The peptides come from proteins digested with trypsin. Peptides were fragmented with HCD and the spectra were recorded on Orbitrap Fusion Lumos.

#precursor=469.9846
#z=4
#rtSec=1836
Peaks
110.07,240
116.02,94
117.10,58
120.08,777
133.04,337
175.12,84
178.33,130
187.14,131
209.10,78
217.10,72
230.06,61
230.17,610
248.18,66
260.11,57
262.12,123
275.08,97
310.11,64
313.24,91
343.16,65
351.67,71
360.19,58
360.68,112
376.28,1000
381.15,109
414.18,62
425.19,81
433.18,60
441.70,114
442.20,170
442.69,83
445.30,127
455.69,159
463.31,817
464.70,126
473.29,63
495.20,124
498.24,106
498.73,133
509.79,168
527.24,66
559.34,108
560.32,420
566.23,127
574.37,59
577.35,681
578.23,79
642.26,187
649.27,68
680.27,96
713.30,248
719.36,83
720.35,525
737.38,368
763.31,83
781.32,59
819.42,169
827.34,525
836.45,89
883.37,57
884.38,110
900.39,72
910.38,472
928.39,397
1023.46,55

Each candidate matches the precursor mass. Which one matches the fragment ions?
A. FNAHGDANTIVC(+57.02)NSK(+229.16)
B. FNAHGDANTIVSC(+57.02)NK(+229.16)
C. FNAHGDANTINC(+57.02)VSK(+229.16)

(A)
b and y ion matches: 13 for A, 11 for B and 11 for C.

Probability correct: 0.99
Labelled peaks: 110.07 H immonium, 120.08 F immonium, 133.04 C(cam) immonium, 209.10 int AH, 230.17 tag ion, 260.11 int VC(+57.02), 262.12 b2, 275.08 int C(+57.02)N, 310.11 int HGD, 360.19 y4-18^2, 360.68 y4-17^2, 376.28 y1, 381.15 int AHGD, 414.18 b8^2, 445.30 y2-18, 455.69 b9-18^2, 463.31 y2, 464.70 b9^2, 527.24 b5, 559.34 y3-18, 560.32 y3-17, 577.35 y3, 642.26 b6, 713.30 b7, 719.36 y4-18, 720.35 y4-17, 737.38 y4, 819.42 y5-17, 827.34 b8, 836.45 y5, 900.39 a9, 910.38 b9-18, 928.39 b9, 1023.46 b10-18